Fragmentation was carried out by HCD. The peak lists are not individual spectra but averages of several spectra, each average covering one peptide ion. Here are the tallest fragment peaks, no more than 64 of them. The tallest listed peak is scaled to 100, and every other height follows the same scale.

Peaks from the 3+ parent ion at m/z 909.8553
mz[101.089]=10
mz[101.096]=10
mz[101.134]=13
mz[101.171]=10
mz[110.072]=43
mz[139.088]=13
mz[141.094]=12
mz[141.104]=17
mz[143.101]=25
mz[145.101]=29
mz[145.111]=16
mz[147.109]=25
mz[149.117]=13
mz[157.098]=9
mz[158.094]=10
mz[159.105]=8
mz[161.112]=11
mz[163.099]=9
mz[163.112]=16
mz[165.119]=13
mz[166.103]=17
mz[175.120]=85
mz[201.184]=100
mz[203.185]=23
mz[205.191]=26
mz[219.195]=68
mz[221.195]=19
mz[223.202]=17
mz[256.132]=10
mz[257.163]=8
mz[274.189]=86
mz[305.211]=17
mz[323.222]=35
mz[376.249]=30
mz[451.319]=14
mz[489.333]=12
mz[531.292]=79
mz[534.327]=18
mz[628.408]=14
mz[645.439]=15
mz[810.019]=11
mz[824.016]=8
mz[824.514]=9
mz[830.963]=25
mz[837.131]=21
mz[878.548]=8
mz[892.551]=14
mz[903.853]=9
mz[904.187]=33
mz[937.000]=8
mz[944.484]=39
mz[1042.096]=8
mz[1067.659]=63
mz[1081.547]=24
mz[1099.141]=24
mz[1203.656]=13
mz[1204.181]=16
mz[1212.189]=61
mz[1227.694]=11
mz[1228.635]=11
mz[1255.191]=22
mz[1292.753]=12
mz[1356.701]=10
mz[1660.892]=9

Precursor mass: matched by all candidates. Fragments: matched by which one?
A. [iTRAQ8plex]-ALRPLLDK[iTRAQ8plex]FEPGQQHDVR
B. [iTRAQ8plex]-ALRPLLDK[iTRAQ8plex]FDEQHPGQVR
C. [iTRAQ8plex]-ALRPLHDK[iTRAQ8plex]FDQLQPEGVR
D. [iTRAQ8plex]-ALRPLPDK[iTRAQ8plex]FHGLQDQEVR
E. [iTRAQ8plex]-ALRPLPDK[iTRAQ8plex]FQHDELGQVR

(D)
Matched fragment ions of the b and y series: 9 for A, 9 for B, 10 for C, 18 for D and 16 for E.

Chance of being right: 0.99
Peak identities: imm(H) at 110.072; y1-NH3 at 158.094; y1 at 175.120; y2-NH3 at 257.163; y2 at 274.189; whole tag at 305.211; b3^2+ at 323.222; b1 at 376.249; b2 at 489.333; y4 at 531.292; b7^2+ at 534.327; b3-NH3 at 628.408; b3 at 645.439; b9^2+ at 824.016; b9^2+ iso1 at 824.514; y11^2+ at 830.963; b10^2+ at 892.551; p-H2O^3+ at 903.853; p-NH3^3+ at 904.187; y13^2+ at 937.000; y8 at 944.484; b7 at 1067.659; y9 at 1081.547; b14^2+ at 1099.141; b16^2+ at 1227.694; y11 at 1660.892